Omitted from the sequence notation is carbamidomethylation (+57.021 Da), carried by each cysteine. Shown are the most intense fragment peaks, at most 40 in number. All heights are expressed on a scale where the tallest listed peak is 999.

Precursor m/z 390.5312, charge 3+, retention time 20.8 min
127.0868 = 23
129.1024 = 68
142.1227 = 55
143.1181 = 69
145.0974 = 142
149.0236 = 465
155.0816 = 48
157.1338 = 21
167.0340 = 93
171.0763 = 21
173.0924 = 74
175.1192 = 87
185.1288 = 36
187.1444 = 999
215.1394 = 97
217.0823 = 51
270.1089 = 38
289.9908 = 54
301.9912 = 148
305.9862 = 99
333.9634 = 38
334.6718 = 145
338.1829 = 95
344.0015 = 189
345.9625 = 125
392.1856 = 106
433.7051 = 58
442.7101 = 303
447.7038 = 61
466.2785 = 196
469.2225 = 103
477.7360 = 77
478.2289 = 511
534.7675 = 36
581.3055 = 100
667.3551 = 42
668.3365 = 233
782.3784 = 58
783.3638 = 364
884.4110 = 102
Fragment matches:
145.10: internal AT-CO
155.08: internal AT-H2O
157.13: internal LA-CO
173.09: internal AT
175.12: y1
185.13: internal LA
187.14: a2
215.14: b2
217.08: internal TD
334.67: y5²⁺
338.18: y2
392.19: y6²⁺
433.71: y7-H2O²⁺
442.71: y7²⁺
466.28: y3
469.22: y8-H2O²⁺
478.23: y8²⁺
534.77: y9²⁺
581.31: y4
668.34: y5
783.36: y6
884.41: y7
Hits:
#1 TLATDSN(+0.98)KYR (prob. 0.99)
Modifications: deamidation on N7; Chemical formula: C49H80N14O19; Mass error: -0.6 ppm; Bond coverage: 9 of 9; Taxon: Homo sapiens; Precursor neutral mass: 1168.572 Da; Order not shown by the fragments: none

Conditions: Species sampled: Homo sapiens. Proteins were subjected to digestion with trypsin. Fragmentation was done with HCD.